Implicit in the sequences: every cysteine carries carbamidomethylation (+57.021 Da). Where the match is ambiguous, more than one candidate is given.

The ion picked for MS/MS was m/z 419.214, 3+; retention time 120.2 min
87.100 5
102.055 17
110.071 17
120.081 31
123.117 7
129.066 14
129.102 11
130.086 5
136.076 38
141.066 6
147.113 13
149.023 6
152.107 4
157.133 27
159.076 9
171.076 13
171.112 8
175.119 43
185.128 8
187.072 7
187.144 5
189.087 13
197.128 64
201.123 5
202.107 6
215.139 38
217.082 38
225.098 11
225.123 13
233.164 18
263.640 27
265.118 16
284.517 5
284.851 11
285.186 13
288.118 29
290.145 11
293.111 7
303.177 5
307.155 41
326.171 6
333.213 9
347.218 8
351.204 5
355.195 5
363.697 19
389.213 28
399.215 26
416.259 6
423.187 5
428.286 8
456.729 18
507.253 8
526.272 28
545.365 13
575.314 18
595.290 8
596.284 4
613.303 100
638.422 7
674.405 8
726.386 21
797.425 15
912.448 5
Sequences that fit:
1. ELTDAISHVDR [99%]
PTMs: none | Formula: C52H86N16O20 | Monoisotopic mass: 1254.6204 Da | Matched intensity: 61% | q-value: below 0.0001 | Neutral mass: 1254.620 Da
Matched peaks: 175.119 y1; 290.145 y2; 389.213 y3; 526.272 y4; 263.640 y4^2+; 613.303 y5; 307.155 y5^2+; 726.386 y6; 363.697 y6^2+; 797.425 y7; 399.215 y7^2+; 912.448 y8; 456.729 y8^2+; 507.253 y9^2+; 595.290 y5-H2O; 225.123 b2-H2O; 326.171 b3-H2O; 102.055 a1; 215.139 a2; 157.133 int(AI-CO); 159.076 int(DA-CO); 185.128 int(AI); 187.072 int(DA); 189.087 int(TD-CO); 201.123 int(IS); 217.082 int(TD); 225.098 int(SH); 288.118 int(TDA); 110.071 immonium H

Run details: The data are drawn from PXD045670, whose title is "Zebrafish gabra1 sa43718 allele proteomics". Organism(s): Danio rerio. The sample: material: whole brain homogenate. Digestion enzyme: trypsin. Recorded on Q Exactive.